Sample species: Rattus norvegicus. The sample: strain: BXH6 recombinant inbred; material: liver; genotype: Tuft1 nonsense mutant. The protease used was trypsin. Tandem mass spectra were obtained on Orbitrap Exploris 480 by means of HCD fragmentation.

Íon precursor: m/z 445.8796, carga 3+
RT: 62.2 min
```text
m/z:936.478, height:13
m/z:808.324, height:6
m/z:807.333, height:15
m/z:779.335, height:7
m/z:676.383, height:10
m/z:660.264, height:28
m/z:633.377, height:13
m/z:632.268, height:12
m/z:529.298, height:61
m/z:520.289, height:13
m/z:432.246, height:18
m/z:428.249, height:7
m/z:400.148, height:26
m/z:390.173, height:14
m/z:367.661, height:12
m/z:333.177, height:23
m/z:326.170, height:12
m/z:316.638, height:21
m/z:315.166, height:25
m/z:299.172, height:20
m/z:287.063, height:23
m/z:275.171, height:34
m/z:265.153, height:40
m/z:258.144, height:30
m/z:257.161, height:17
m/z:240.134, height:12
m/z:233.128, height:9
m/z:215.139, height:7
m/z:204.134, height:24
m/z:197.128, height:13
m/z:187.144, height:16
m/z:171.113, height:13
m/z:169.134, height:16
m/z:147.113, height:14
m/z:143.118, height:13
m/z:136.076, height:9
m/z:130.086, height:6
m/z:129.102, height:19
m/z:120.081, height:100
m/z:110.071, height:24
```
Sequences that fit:
- LC[Methylthio]HPYFPVEGK (99%)
Modified residues: methylthio (MMTS) blocking on C2; Theoretical neutral mass: 1334.6152 Da; Precursor error: +1.4 ppm; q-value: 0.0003; Measured neutral mass: 1334.617 Da; Order taken from the database: L1-H3, P4-Y5
Annotation:
* 147.11 = y(1)
* 204.13 = y(2)
* 333.18 = y(3)
* 432.25 = y(4)
* 529.30 = y(5)
* 265.15 = y(5)++
* 936.48 = y(8)
* 400.15 = b(3)
* 660.26 = b(5)
* 807.33 = b(6)
* 129.10 = y(1)-H2O
* 130.09 = y(1)-NH3
* 315.17 = y(3)-H2O
* 632.27 = a(5)
* 779.34 = a(6)
* 169.13 = int(PV-CO)
* 197.13 = int(PV)
* 287.06 = int(C[Methylthio]H)
* 326.17 = int(PVE)
* 110.07 = imm. H
* 120.08 = imm. F
* 136.08 = imm. Y